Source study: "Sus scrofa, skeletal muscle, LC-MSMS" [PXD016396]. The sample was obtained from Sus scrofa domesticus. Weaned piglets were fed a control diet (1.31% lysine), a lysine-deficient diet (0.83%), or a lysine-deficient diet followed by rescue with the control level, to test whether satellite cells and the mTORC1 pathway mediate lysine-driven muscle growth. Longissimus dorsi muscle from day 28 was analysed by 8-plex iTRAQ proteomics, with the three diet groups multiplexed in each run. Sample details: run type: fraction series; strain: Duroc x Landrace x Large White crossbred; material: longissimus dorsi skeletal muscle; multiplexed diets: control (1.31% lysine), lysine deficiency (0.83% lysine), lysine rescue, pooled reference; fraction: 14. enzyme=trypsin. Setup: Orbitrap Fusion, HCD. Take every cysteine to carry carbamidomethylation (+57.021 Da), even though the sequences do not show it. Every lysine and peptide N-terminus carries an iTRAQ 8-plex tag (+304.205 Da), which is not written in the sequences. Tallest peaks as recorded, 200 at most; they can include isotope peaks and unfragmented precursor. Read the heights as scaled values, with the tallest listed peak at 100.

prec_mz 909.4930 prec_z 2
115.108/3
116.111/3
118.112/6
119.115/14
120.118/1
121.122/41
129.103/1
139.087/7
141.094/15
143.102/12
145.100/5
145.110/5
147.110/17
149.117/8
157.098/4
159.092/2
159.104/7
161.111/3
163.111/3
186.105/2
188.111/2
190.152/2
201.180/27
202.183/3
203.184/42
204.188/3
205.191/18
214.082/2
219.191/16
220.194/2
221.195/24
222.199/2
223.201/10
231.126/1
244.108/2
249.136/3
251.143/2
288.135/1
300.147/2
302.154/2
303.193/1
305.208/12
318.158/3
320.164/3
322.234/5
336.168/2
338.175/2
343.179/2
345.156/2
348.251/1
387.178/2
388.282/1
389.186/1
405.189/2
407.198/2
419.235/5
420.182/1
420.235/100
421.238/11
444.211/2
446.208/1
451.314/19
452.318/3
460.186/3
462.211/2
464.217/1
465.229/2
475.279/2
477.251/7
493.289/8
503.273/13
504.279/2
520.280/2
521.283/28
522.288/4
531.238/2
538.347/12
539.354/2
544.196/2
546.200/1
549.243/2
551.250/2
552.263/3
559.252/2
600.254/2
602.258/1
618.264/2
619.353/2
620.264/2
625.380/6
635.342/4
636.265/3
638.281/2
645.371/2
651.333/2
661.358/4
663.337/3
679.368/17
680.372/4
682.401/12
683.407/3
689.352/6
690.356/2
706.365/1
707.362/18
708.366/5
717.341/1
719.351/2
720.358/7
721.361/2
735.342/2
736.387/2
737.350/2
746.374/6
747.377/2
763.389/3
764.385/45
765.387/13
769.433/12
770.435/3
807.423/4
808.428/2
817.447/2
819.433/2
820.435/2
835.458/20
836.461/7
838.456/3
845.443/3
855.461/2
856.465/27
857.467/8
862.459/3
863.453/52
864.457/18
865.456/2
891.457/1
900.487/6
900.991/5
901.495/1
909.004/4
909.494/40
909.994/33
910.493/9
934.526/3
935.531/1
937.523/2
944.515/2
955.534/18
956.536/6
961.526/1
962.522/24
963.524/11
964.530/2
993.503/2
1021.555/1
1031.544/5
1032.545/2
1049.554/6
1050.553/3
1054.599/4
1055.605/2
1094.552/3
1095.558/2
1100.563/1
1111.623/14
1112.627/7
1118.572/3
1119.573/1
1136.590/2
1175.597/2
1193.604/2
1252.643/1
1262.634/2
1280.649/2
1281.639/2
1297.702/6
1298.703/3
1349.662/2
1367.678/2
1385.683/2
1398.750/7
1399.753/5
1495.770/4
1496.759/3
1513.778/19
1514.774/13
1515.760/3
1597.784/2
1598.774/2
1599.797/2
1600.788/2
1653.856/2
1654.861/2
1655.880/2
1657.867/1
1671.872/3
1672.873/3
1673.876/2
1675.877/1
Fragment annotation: 451.314 y1 +K | 538.347 y2 +S | 625.380 y3 +S | 682.401 y4 +G | 769.433 y5 +S | 856.465 y6 +S | 955.534 y7 +V | 1054.599 y8 +V | 1111.623 y9 +G | 1297.702 y10 +W | 1398.750 y11 +T | 420.235 b1 +D | 521.283 b2 +T | 707.362 b3 +W | 764.385 b4 +G | 863.453 b5 +V | 962.522 b6 +V | 1049.554 b7 +S | 1136.590 b8 +S | 1193.604 b9 +G | 1280.649 b10 +S | 1367.678 b11 +S | 838.456 y6-H2O | 937.523 y7-H2O | 503.273 b2-H2O | 689.352 b3-H2O | 746.374 b4-H2O | 845.443 b5-H2O | 944.515 b6-H2O | 1031.544 b7-H2O | 1118.572 b8-H2O | 1175.597 b9-H2O | 1262.634 b10-H2O | 1349.662 b11-H2O | 493.289 a2 | 679.368 a3 | 736.387 a4 | 835.458 a5 | 934.526 a6 | 1021.555 a7 | 1252.643 a10 | 900.487 precursor-H2O^2 | 909.494 precursor^2 | 129.103 internal-GV-CO | 157.098 internal-GV | 244.108 internal-WG | 288.135 internal-TW | 345.156 internal-TWG | 159.092 imm(W) | 115.108 reporter ion | 116.111 reporter ion | 118.112 reporter ion | 119.115 reporter ion | 120.118 reporter ion | 121.122 reporter ion | 421.238 b1 isotope | 452.318 y1 isotope | 504.279 b2-H2O isotope | 522.288 b2 isotope | 539.354 y2 isotope | 680.372 a3 isotope | 683.407 y4 isotope | 690.356 b3-H2O isotope | 708.366 b3 isotope | 747.377 b4-H2O isotope | 765.387 b4 isotope | 770.435 y5 isotope | 836.461 a5 isotope | 857.467 y6 isotope | 864.457 b5 isotope | 865.456 b5 2nd isotope | 900.991 precursor-H2O^2 isotope | 901.495 precursor-H2O^2 2nd isotope | 909.994 precursor^2 isotope | 910.493 precursor^2 2nd isotope | 935.531 a6 isotope | 956.536 y7 isotope | 963.524 b6 isotope | 964.530 b6 2nd isotope | 1032.545 b7-H2O isotope | 1050.553 b7 isotope | 1055.605 y8 isotope | 1112.627 y9 isotope | 1119.573 b8-H2O isotope | 1298.703 y10 isotope | 1399.753 y11 isotope
Best hit: DTWGVVSSGSSK, confident
Mods: only the fixed ones; Precursor mass error: -3.6 ppm; Cleavages seen: 11 of 11; Measured neutral mass: 1816.971 Da; Order not fixed by the main ion series: none